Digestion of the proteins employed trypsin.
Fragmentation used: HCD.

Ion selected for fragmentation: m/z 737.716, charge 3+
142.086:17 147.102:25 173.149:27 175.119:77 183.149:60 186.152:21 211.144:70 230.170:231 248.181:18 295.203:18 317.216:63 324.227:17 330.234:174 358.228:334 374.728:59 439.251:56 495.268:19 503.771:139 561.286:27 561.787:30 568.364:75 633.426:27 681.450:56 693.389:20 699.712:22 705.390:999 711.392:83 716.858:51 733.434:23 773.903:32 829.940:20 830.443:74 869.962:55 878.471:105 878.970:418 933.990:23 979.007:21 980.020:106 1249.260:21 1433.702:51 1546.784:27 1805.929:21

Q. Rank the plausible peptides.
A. (+229.16)-QPLLLS(+79.97)EDEEDTK(+229.16)R (prob. 0.99)

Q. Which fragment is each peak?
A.
b1: 358.228
tag ion: 230.170
a1: 330.234
y6 2+: 503.771
y13-H3PO4 2+: 878.471
y1: 175.119
b3: 568.364
y3 2+: 317.216
y4 2+: 374.728
y5 2+: 439.251
b4: 681.450
y10-H3PO4 2+: 716.858
y7 2+ isotope: 561.787
y3: 633.426
y7 2+: 561.286
y12-H3PO4 2+: 829.940
int. PLL: 324.227